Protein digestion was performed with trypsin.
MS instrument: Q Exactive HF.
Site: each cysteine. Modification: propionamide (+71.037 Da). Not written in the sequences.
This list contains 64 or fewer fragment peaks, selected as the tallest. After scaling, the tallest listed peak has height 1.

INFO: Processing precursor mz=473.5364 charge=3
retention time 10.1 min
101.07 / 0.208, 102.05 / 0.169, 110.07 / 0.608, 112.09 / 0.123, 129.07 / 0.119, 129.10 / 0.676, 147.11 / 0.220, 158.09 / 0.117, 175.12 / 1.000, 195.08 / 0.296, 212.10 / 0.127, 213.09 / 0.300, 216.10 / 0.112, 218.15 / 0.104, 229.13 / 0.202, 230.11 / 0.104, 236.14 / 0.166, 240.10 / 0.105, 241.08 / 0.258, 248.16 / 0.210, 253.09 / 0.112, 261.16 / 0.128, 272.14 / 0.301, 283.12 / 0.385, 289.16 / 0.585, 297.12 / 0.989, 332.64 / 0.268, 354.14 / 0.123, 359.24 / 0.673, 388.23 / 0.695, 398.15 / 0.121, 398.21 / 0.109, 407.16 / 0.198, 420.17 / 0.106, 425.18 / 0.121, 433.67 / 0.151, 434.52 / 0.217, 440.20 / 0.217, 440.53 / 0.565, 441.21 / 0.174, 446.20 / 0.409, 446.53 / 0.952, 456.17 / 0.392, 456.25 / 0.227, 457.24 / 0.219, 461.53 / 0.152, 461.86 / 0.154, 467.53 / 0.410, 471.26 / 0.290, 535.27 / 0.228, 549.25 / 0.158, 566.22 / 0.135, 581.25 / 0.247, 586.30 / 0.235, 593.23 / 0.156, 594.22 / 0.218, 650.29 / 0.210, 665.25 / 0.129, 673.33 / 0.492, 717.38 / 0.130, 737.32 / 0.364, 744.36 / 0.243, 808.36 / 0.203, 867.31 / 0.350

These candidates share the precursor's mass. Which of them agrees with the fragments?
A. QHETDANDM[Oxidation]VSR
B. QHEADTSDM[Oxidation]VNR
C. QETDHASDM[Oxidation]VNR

C, which is QETDHASDM[Oxidation]VNR. The counts of b and y ions that match are 4 for A, 6 for B and 8 for C.

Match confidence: 0.99
Peak annotations:
101.07,a1+
102.05,E immonium
110.07,H immonium
112.09,R-NH3 immonium
158.09,y1-NH3+
175.12,y1+
230.11,a2+
240.10,b2-H2O+
241.08,b2-NH3+
253.09,internal-DH
272.14,y2-NH3+
289.16,y2+
297.12,b5-H2O++
332.64,b6-H2O++
354.14,internal-TDH
388.23,y3+
425.18,internal-TDHA
433.67,b8-H2O++
456.17,b4-H2O+
467.53,prec-H2O+++
471.26,y4-CH4SO+
535.27,y4+
549.25,y10-CH4SO++
581.25,y10++
586.30,y5-CH4SO+
593.23,b5-H2O+
594.22,b5-NH3+
650.29,y5+
665.25,b6-NH3+
673.33,y6-CH4SO+
737.32,y6+
744.36,y7-CH4SO+
808.36,y7+
867.31,b8-NH3+